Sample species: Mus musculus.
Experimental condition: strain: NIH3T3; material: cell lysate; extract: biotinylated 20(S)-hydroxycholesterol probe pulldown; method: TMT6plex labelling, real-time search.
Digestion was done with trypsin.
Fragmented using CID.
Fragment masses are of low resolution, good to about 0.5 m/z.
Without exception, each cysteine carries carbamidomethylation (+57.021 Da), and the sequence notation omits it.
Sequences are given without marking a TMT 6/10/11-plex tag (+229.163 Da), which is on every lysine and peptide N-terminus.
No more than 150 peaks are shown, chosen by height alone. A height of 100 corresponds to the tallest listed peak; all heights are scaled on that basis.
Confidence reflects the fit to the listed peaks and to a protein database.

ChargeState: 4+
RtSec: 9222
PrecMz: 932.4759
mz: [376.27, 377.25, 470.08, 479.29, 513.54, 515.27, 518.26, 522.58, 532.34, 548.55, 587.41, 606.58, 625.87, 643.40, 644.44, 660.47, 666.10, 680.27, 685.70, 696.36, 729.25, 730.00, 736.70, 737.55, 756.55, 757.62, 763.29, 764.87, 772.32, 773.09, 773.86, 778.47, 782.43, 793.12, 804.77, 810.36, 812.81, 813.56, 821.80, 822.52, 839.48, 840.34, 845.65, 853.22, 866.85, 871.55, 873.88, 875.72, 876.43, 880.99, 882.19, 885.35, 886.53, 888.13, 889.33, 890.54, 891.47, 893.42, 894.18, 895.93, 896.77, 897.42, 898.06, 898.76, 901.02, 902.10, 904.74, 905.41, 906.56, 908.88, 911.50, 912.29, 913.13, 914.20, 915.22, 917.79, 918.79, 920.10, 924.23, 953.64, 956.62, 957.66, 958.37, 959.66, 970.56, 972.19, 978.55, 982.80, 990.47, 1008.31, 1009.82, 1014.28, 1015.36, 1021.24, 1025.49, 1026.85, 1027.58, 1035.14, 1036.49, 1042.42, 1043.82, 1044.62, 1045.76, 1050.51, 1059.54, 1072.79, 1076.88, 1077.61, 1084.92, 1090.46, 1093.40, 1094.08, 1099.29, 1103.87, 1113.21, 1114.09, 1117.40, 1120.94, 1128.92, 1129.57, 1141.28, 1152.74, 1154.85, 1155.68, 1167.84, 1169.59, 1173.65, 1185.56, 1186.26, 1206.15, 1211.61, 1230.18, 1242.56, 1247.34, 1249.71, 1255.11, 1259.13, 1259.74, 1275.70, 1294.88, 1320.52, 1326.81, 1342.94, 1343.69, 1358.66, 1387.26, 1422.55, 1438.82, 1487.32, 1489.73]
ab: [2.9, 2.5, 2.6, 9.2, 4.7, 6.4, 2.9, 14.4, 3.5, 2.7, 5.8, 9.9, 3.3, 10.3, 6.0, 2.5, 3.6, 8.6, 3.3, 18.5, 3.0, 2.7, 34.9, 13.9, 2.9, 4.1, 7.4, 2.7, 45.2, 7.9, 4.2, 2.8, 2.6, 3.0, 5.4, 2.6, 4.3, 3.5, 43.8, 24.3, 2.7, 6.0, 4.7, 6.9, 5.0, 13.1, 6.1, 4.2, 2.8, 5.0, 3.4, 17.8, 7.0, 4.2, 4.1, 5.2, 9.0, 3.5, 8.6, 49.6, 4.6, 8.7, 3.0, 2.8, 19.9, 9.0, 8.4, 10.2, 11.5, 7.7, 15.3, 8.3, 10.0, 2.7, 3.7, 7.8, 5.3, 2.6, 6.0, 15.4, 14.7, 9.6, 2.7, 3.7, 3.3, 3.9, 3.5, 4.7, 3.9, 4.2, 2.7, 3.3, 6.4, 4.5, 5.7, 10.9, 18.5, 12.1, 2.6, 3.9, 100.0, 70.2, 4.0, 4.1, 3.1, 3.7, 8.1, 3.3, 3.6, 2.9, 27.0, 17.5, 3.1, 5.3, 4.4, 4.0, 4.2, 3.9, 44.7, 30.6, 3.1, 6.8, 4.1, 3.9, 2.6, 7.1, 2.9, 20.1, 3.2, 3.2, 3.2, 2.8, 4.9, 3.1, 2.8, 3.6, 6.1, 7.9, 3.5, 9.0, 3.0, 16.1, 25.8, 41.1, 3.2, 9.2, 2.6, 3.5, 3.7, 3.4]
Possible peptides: no peptide assigned